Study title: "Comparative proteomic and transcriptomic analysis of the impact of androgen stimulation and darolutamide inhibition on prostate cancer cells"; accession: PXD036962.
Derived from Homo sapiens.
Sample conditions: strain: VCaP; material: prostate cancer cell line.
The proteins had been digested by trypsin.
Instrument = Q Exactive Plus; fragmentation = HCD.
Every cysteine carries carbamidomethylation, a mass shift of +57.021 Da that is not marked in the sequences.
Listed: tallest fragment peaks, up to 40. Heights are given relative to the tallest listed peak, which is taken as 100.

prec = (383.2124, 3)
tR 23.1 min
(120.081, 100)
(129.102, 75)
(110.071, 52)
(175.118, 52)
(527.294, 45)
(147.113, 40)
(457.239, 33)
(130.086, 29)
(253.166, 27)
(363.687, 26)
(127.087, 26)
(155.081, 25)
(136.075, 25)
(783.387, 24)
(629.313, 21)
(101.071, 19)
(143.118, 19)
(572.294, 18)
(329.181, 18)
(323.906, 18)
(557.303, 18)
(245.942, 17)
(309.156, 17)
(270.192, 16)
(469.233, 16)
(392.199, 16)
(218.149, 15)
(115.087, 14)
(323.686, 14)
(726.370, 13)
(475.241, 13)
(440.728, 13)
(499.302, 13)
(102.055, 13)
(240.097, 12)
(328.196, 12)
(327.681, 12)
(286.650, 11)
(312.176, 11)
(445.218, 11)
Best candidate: LRQEFQQAK
Estimated probability: 99%
Alternative assignments: n/a
Molecular formula: C50H82N16O15
Explained intensity: 50%
Bond coverage: 4 of 8
From protein: Partitioning defective 3 homolog (PARD3, Q8TEW0)
Residues: 1157-1165
Observed mass: 1146.615 Da
Order not shown by the fragments: L1-R2, Q3-E4, F5-Q7
Labelled peaks:
101.071  immonium Q
102.055  immonium E
120.081  immonium F
127.087  b2-NH3++
129.102  y1-H2O
130.086  y1-NH3
147.113  y1
218.149  y2
253.166  b2-NH3
270.192  b2
328.196  y3-H2O
329.181  y3-NH3
457.239  y4-NH3
499.302  a4
527.294  b4